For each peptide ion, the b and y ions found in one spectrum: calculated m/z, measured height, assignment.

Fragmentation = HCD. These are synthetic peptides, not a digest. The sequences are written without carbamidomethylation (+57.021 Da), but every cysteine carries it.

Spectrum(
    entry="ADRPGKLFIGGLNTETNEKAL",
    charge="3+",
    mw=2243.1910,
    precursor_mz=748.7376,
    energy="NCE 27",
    mz=np.array([132.102, 203.139, 331.234, 343.172, 369.716, 443.251, 460.277, 497.247, 499.793, 528.303, 556.814, 574.320, 613.356, 625.342, 670.378, 675.367, 680.359, 720.902, 738.426, 785.423, 804.410, 835.947, 885.494, 892.968, 905.457, 951.520, 957.489, 998.578, 1019.500, 1021.537, 1055.600, 1057.055, 1112.621, 1132.584, 1189.606, 1225.705, 1246.627, 1339.748, 1359.711, 1569.838]),
    intensity=np.array([0.17, 0.22, 0.39, 0.61, 0.20, 0.54, 0.12, 0.10, 0.54, 0.20, 0.24, 0.17, 0.29, 0.39, 0.49, 0.39, 0.05, 0.29, 0.46, 0.44, 0.22, 0.29, 0.37, 0.46, 0.24, 0.07, 1.00, 0.24, 0.41, 0.17, 0.10, 0.05, 0.17, 0.10, 0.17, 0.12, 0.59, 0.07, 0.15, 0.05]),
    ion=["y1", "y2", "y3", "b3", "b7++", "b8++", "y4", "b5", "b9++", "b10++", "b11++", "y5", "b12++", "b6", "b13++", "y6", "y13++", "b14++", "b7", "b15++", "y7", "b16++", "b8", "b17++", "y8", "y18++", "b18++", "b9", "y9", "b19++", "b10", "b20++", "b11", "y10", "y11", "b12", "y12", "b13", "y13", "b15"]
)

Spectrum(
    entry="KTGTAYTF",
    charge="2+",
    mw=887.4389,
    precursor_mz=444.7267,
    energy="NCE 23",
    mz=np.array([166.086, 230.150, 267.134, 311.663, 362.187, 388.219, 430.197, 459.256, 622.320, 723.367]),
    intensity=np.array([1.00, 0.02, 0.53, 0.02, 0.12, 0.03, 0.03, 0.14, 0.74, 0.97]),
    ion=["y1", "b2", "y2", "b6++", "b7++", "b4", "y3", "b5", "b6", "b7"]
)

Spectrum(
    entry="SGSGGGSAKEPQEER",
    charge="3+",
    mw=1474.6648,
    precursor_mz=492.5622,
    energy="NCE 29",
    mz=np.array([145.061, 175.119, 232.093, 304.162, 329.661, 433.204, 458.230, 493.749, 537.265, 561.263, 565.775, 594.286, 622.797, 658.315, 666.313, 694.824, 787.358, 818.364, 915.453, 986.490]),
    intensity=np.array([0.41, 0.15, 0.12, 0.15, 0.25, 0.12, 0.13, 0.13, 0.13, 0.07, 0.31, 0.64, 1.00, 0.72, 0.68, 0.33, 0.24, 0.02, 0.11, 0.02]),
    ion=["b2", "y1", "b3", "y2", "y5++", "y3", "y7++", "y8++", "y9++", "y4", "y10++", "y11++", "y12++", "y5", "y13++", "y14++", "y6", "b10", "y7", "y8"]
)

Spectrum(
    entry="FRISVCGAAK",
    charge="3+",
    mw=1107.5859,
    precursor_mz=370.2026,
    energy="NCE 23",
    mz=np.array([147.113, 173.608, 218.150, 252.650, 253.623, 289.187, 302.184, 303.157, 304.177, 346.208, 382.200, 417.261, 481.266, 504.293, 506.239, 603.361, 605.308, 692.340, 763.392, 820.413]),
    intensity=np.array([0.12, 0.01, 0.16, 0.11, 0.34, 0.10, 0.04, 0.03, 0.08, 0.80, 0.02, 0.06, 0.04, 0.71, 1.00, 0.63, 0.06, 0.03, 0.01, 0.02]),
    ion=["y1", "y4++", "y2", "b4++", "y5++", "y3", "b5++", "y6++", "b2", "y4", "b6++", "b3", "y9++", "b4", "y5", "b5", "y6", "y7", "b6", "b7"]
)